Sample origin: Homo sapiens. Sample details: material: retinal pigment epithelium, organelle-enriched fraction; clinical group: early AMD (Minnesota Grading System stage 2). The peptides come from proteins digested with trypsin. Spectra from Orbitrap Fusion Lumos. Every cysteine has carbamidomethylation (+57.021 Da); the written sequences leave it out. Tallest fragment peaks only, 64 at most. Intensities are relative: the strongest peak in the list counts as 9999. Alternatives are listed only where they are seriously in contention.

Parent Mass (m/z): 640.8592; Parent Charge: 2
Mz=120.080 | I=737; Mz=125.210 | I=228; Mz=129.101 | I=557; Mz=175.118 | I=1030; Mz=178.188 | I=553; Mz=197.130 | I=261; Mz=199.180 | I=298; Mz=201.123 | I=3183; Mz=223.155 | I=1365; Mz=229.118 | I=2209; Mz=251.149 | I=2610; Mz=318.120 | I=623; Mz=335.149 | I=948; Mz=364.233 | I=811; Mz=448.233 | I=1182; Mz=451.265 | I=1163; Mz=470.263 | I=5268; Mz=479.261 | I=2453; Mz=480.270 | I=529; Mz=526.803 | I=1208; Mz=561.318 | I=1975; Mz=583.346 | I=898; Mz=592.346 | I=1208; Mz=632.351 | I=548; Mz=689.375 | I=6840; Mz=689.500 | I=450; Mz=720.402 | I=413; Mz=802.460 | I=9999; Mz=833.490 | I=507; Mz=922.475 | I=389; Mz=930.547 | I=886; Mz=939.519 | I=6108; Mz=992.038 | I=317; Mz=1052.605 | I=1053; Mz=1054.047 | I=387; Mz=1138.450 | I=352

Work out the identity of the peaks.
175.118 → y1 +R
335.149 → y2 +C
448.233 → y3 +I
561.318 → y4 +L
689.375 → y5 +Q
802.460 → y6 +L
939.519 → y7 +H
470.263 → y7 2+
1052.605 → y8 +L
526.803 → y8 2+
583.346 → y9 2+ +L
229.118 → b2 +DL
479.261 → b4 +LH
592.346 → b5 +L
720.402 → b6 +Q
833.490 → b7 +L
318.120 → y2-NH3
201.123 → a2
451.265 → a4
632.351 → precursor-NH3 2+
223.155 → int. LH-CO
251.149 → int. LH
364.233 → int. LLH

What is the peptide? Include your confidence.
- DLLHLQLICR 99%

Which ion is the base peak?
m/z 802.460 corresponds to y6, i.e. the last 6 residues (LQLICR), charge 1+.

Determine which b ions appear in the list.
b2, b4, b5, b6 and b7.